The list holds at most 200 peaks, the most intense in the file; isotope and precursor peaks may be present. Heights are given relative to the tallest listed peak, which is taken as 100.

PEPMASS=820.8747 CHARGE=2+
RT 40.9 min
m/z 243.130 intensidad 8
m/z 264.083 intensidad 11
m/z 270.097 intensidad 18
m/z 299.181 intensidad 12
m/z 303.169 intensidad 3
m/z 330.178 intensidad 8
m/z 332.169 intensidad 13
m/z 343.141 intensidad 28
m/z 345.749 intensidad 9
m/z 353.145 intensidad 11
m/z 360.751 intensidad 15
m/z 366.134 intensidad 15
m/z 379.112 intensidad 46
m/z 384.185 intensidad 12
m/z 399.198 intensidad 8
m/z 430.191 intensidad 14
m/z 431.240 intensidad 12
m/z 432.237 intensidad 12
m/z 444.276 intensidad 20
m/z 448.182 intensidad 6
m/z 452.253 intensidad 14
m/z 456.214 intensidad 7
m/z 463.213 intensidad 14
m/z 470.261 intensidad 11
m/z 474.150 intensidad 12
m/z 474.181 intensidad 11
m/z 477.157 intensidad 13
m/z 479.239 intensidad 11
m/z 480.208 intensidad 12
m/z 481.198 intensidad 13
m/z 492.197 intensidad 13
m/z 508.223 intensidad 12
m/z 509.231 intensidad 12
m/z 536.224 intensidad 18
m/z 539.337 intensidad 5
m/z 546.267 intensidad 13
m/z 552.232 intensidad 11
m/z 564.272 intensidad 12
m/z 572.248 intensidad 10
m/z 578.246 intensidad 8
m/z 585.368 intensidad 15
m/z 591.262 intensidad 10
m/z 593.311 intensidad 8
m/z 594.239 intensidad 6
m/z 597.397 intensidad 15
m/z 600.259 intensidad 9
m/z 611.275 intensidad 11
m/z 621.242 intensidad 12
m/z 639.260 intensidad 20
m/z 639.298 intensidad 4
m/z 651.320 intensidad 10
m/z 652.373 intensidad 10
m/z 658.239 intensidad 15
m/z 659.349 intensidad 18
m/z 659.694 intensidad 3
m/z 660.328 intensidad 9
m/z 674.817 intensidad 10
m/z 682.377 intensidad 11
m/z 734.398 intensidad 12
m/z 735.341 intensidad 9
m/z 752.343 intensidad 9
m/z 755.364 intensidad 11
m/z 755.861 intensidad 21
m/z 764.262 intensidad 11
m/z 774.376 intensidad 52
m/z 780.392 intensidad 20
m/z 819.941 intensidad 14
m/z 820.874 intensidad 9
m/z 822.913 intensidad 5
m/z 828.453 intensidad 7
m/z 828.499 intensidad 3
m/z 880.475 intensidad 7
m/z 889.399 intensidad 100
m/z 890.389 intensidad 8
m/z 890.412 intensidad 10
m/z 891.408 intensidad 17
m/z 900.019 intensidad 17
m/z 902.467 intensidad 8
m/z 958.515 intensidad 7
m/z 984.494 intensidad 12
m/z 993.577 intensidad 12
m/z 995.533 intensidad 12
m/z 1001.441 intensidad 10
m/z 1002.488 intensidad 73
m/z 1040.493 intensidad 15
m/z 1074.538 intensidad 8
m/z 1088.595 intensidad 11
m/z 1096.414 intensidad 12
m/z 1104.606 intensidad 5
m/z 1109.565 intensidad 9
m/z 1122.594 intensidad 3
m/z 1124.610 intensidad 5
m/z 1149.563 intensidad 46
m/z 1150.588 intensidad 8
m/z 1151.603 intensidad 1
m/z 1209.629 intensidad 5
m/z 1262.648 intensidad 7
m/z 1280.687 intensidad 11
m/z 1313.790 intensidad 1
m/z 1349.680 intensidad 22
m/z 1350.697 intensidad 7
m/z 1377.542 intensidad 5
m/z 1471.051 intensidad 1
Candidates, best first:
  MC[Carbamidomethyl]SLFIN[Deamidated]DLDAGAGR [99%]
Mods: carbamidomethylation on C2 and deamidation on N7
Elemental formula: C68H109N19O24S2
Theoretical neutral mass: 1639.7334 Da
Error: +0.9 ppm
Share of listed intensity explained: 40%
Cleavages seen: 10 of 14
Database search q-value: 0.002
Fragment ions: 889.40 y9, 1002.49 y10, 774.38 y8, 379.11 b3, 1149.56 y11, 1349.68 y13, 755.86 y14(2+) iso1, 639.26 b5, 659.35 y7, 546.27 y6, 492.20 b4, 431.24 y5, 621.24 b5-H2O, 508.22 int. C[Carbamidomethyl]SLF, 984.49 y10-H2O, 755.36 y14(2+), 264.08 a2, 611.28 a5, 474.18 b4-H2O, 752.34 b6, 820.87 p(2+), 330.18 y7(2+), 1262.65 y12

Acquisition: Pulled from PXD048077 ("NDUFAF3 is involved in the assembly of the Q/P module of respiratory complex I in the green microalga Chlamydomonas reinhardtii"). Taxonomy: Chlamydomonas reinhardtii. The sample: material: purified mitochondria; extract: immunoprecipitation eluate. For digestion, trypsin was used. The data come from Q Exactive.